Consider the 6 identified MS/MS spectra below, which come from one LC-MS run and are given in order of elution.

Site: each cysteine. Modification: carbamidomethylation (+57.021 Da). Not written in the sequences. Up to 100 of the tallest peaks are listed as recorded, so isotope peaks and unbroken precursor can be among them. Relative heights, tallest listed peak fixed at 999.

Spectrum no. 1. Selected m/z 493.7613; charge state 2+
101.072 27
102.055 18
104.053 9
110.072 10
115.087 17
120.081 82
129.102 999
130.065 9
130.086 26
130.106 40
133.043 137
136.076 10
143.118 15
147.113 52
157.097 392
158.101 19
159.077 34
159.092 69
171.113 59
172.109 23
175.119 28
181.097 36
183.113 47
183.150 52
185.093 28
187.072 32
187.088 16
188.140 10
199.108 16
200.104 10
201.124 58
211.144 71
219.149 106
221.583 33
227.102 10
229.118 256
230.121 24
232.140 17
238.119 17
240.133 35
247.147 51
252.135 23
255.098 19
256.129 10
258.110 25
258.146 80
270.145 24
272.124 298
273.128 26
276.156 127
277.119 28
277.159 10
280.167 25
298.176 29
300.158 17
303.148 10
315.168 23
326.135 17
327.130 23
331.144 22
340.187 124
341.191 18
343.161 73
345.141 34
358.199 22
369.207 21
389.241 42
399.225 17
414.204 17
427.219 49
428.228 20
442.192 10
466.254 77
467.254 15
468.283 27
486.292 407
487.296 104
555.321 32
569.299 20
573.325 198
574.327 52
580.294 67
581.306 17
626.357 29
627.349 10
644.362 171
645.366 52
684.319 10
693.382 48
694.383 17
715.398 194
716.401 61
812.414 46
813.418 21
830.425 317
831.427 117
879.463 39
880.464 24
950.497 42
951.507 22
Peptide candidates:
#1 (carb)-IDAASPLEK [confident]
PTMs: carbamylation on the N-terminus
Explained intensity: 70%
Identified fragments:
- 129.102: a1
- 486.292: y4
- 157.097: b1
- 830.425: y8
- 272.124: b2
- 573.325: y5
- 715.398: y7
- 644.362: y6
- 276.156: y2
- 340.187: internal-PLE
- 831.427: y8 M+1
- 487.296: y4 M+1
- 258.146: y2-H2O
- 343.161: b3
- 211.144: internal-PL
- 716.401: y7 M+1
- 147.113: y1
- 183.150: internal-PL-CO
- 574.327: y5 M+1
- 645.366: y6 M+1
- 427.219: internal-SPLE
- 812.414: y8-H2O
- 389.241: y3
- 130.106: a1 M+1
- 345.141: internal-DAAS
- 159.077: internal-AS
- 187.072: internal-DA
- 298.176: internal-SPL
- 626.357: y6-H2O
- 185.093: internal-SP
- 468.283: y4-H2O
- 273.128: b2 M+1
- 130.086: y1-NH3
- 258.110: internal-DAA
- 280.167: internal-SPL-H2O
- 315.168: a3
- 358.199: y7^2
- 813.418: y8-H2O M+1
- 158.101: b1 M+1
- 341.191: internal-PLE M+1
- 102.055: immonium E
- 238.119: internal-ASP-H2O
- 256.129: internal-ASP
- 277.159: y2 M+1

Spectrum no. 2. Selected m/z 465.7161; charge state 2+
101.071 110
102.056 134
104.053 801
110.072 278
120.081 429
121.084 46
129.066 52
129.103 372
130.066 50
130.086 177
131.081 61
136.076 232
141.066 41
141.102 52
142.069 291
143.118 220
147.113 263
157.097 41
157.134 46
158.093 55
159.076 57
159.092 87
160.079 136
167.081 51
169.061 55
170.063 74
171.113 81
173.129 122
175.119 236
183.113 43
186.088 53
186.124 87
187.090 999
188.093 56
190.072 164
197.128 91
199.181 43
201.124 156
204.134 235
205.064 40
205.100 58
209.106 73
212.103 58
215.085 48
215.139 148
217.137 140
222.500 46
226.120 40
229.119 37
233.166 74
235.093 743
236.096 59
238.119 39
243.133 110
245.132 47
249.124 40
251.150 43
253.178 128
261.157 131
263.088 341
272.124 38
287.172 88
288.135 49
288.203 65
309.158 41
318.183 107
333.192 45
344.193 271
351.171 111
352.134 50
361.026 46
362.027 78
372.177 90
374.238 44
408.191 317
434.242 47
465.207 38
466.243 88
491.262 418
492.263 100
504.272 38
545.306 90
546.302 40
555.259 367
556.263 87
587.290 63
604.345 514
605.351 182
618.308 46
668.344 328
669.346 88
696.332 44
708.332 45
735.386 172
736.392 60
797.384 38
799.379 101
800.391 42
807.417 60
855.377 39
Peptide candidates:
#1 MMLFGM(ox)GK [confident]
PTMs: oxidation on M6
Explained intensity: 51%
Species: Homo sapiens
Identified fragments:
- 104.053: immonium M
- 235.093: a2
- 604.345: y6-CH4SO
- 120.081: immonium F
- 491.262: y5-CH4SO
- 129.103: y1-H2O
- 555.259: y5
- 263.088: b2
- 668.344: y6
- 408.191: y4
- 344.193: y4-CH4SO
- 147.113: y1
- 204.134: y2
- 605.351: y6-CH4SO M+1
- 130.086: y1-NH3
- 735.386: y7-CH4SO
- 351.171: y3
- 318.183: internal-LFG
- 799.379: y7
- 492.263: y5-CH4SO M+1
- 287.172: y3-CH4SO
- 669.346: y6 M+1
- 556.263: y5 M+1
- 186.124: y2-H2O
- 736.392: y7-CH4SO M+1
- 236.096: a2 M+1
- 352.134: internal-FGM(ox)
- 121.084: immonium F M+1

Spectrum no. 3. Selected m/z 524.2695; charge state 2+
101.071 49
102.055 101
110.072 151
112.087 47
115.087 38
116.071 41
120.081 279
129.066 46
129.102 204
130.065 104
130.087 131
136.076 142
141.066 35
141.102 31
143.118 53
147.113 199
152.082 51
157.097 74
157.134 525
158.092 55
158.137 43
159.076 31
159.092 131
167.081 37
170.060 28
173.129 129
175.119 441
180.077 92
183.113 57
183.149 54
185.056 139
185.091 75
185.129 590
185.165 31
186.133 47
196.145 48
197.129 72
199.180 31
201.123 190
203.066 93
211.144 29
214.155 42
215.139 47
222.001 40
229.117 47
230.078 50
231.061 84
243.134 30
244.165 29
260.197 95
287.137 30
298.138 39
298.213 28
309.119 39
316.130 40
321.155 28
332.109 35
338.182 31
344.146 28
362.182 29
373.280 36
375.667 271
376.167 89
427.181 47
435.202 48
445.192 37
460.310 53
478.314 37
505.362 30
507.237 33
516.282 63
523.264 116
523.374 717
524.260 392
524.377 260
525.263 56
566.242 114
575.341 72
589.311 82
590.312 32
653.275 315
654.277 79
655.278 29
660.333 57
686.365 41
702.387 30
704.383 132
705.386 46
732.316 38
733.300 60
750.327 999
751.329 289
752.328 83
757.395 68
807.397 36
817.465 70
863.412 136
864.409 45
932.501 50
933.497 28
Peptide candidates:
#1 ALLPSMMER [confident]
PTMs: none
Explained intensity: 45%
Species: Homo sapiens
Identified fragments:
- 750.327: y6
- 185.129: b2
- 157.134: a2
- 175.119: y1
- 653.275: y5
- 751.329: y6 M+1
- 375.667: y6^2
- 863.412: y7
- 566.242: y4
- 102.055: immonium E
- 376.167: y6^2 M+1
- 752.328: y6 M+2
- 654.277: y5 M+1
- 185.091: internal-PS
- 157.097: internal-PS-CO
- 733.300: y6-NH3
- 158.092: y1-NH3
- 183.149: internal-LP-CO
- 435.202: y3
- 186.133: b2 M+1
- 112.087: immonium R-NH3
- 864.409: y7 M+1
- 158.137: a2 M+1
- 316.130: internal-PSM
- 732.316: y6-H2O
- 167.081: internal-PS-H2O
- 287.137: y2-NH3
- 655.278: y5 M+2
- 211.144: internal-LP
- 298.213: b3

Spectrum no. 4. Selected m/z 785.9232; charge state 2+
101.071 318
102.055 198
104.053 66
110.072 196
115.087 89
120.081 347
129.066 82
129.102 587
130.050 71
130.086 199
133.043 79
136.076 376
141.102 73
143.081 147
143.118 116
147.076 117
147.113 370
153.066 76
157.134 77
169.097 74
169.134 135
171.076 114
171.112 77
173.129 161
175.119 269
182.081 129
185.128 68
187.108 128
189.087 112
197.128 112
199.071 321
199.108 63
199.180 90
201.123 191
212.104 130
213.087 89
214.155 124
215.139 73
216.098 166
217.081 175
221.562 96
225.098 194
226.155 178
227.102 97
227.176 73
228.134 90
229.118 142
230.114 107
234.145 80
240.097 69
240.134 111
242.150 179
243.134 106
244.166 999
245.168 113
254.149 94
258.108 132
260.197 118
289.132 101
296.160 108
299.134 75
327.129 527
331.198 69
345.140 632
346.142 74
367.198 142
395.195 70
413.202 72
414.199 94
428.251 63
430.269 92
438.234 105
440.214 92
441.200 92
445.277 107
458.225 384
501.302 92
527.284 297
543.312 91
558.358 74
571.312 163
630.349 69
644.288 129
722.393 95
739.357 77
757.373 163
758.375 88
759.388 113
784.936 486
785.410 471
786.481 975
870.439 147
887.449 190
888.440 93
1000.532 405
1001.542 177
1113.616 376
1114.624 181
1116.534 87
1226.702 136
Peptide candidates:
#1 N(deam)TQIIIQEESGIPK [fairly confident]
PTMs: deamidation on N1
Explained intensity: 42%
Species: Homo sapiens
Identified fragments:
- 244.166: y2
- 345.140: b3
- 129.102: y1-H2O
- 327.129: b3-H2O
- 1000.532: y9
- 458.225: b4
- 1113.616: y10
- 147.113: y1
- 199.071: b2-H2O
- 101.071: immonium Q
- 130.086: y1-NH3
- 102.055: immonium E
- 887.449: y8
- 1114.624: y10 M+1
- 226.155: y2-H2O
- 1001.542: y9 M+1
- 217.081: b2
- 571.312: b5
- 1226.702: y11
- 759.388: y7
- 245.168: y2 M+1
- 189.087: a2
- 501.302: y5
- 441.200: b4-NH3
- 440.214: b4-H2O
- 543.312: a5
- 346.142: b3 M+1
- 630.349: y6

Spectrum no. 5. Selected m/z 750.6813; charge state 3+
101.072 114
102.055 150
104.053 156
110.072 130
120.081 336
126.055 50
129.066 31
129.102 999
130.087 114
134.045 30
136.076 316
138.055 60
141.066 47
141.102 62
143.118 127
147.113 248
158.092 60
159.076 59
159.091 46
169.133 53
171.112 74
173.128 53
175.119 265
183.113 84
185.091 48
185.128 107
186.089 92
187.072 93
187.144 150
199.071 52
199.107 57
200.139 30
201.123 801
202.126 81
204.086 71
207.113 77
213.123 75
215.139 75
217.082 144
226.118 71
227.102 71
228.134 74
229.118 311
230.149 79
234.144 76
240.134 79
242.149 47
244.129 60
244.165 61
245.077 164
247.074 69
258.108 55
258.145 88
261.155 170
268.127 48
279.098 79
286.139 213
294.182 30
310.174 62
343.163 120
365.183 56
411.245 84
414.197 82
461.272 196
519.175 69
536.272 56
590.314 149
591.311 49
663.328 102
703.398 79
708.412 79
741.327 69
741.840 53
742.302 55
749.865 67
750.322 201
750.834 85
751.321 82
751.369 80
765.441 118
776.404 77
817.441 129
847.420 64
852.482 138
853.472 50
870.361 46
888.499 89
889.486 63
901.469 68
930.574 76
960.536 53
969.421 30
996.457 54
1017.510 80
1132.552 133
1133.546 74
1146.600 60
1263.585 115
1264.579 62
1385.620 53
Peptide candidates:
#1 DINASENGSVMDEANLESLNK [confident]
PTMs: none
Explained intensity: 39%
Species: Homo sapiens
Identified fragments:
- 129.102: y1-H2O
- 201.123: a2
- 229.118: b2
- 147.113: y1
- 461.272: y4
- 261.155: y2
- 104.053: immonium M
- 102.055: immonium E
- 590.314: y5
- 1132.552: y10
- 817.441: y7
- 343.163: b3
- 1263.585: y11
- 130.087: y1-NH3
- 414.197: b4
- 202.126: a2 M+1
- 703.398: y6
- 1133.546: y10 M+1
- 1264.579: y11 M+1
- 244.129: y2-NH3
- 870.361: b9-H2O
- 969.421: b10-H2O

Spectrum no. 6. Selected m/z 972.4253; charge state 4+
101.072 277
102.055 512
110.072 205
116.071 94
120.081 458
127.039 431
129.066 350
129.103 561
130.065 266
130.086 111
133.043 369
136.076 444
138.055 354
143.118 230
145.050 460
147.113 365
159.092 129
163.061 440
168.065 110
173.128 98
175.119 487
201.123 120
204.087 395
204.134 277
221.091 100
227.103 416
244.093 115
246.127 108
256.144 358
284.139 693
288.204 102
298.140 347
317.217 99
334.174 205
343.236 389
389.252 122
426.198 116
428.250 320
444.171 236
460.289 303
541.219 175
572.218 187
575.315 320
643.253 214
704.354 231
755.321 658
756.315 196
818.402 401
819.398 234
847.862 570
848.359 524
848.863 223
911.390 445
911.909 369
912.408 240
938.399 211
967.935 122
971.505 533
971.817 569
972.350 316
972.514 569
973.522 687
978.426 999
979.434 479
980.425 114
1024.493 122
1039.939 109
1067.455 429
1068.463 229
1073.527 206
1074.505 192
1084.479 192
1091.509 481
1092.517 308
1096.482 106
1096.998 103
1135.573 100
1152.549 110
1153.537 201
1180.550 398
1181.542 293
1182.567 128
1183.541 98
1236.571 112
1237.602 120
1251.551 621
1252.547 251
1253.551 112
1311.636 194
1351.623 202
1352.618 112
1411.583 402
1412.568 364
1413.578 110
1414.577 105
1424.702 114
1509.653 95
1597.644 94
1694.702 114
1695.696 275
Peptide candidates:
#1 GAEPEAQDVDPRPEAEEEELPWCCICNEDATLR via the M+1 peak [fairly confident]
PTMs: only the fixed ones
Explained intensity: 36%
Species: Homo sapiens
Identified fragments:
- 978.426: y8
- 1251.551: y10
- 847.862: y13^2
- 848.359: y13^2 M+1
- 102.055: immonium E
- 175.119: y1
- 1091.509: y9
- 979.434: y8 M+1
- 1411.583: y11
- 818.402: y7
- 133.043: immonium C(cam)
- 129.066: b2
- 298.140: internal-AEP
- 575.315: y5
- 1092.517: y9 M+1
- 460.289: y4
- 101.072: a2
- 1695.696: y13 M+1
- 1252.547: y10 M+1
- 444.171: internal-PWC
- 704.354: y6
- 848.863: y13^2 M+2
- 1074.505: y9-NH3
- 159.092: immonium W
- 389.252: y3
- 426.198: internal-PEAQ
- 1694.702: y13
- 1253.551: y10 M+2
- 1039.939: b19^2
- 1096.482: b20^2
- 288.204: y2
- 1597.644: y12

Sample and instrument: Sample origin: Homo sapiens. Experimental condition: material: liver tissue; method: LC-MS/MS, Q Exactive HF. The protease used was trypsin. The method of fragmentation was HCD.